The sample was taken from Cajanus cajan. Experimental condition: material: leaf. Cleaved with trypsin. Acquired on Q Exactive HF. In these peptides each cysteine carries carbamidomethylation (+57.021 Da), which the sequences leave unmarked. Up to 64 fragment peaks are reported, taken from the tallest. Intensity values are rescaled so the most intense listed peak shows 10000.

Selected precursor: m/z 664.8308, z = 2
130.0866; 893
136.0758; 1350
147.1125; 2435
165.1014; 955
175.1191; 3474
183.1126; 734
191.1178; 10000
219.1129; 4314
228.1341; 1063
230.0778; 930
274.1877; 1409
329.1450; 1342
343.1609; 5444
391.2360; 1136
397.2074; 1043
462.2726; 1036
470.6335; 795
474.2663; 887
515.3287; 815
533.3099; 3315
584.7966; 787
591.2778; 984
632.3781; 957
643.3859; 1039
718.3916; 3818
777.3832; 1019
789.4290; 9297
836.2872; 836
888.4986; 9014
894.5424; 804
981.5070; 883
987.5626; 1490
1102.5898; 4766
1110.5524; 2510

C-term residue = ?
Lysine, symbol K.

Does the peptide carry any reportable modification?
No, none to report.

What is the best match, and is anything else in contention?
AFESDFVAAMIK
Confidence: very high, 99%

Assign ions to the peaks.
y1-NH3: 130.0866
y1: 147.1125
a2: 191.1178
b2: 219.1129
y3: 391.2360
y4: 462.2726
y5: 533.3099
y6: 632.3781
y9: 981.5070
y10: 1110.5524
Further peaks fit a co-eluting peptide: LNDVVAMIAEVR/2 at m/z 665.36, with y1 175.1191, b2 228.1341, y2 274.1877, b3 343.1609, y4 474.2663, y6 718.3916, y7 789.4290, y8 888.4986, y9 987.5626, y10 1102.5898